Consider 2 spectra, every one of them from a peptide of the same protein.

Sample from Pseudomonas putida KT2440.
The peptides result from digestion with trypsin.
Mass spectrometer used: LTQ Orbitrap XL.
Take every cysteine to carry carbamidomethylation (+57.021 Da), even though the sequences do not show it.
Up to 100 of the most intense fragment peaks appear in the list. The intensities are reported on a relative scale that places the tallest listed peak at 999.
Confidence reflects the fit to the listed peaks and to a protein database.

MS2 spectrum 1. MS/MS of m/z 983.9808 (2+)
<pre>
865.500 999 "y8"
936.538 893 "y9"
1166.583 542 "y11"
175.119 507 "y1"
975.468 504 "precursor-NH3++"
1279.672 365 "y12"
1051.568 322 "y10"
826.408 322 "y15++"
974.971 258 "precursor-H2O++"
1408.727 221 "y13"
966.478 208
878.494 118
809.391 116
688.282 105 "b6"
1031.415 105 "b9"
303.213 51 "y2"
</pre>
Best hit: LSDNEELDDAPASAHVKR - 99%

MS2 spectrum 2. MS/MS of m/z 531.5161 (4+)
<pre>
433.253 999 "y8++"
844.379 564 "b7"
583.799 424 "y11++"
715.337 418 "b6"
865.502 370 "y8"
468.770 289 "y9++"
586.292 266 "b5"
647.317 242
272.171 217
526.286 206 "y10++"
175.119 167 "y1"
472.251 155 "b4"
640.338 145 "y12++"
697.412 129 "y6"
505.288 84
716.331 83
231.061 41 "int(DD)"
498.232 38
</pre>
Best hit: RLSDNEELDDAPASAHVKR - 99%

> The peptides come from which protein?
Dyp-type peroxidase family protein (PP_3248, Q88HV5).

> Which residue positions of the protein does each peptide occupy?
RLSDNEELDDAPASAHVKR (182-200), LSDNEELDDAPASAHVKR (183-200).

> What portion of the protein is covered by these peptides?
Coverage 7% (19/287 residues).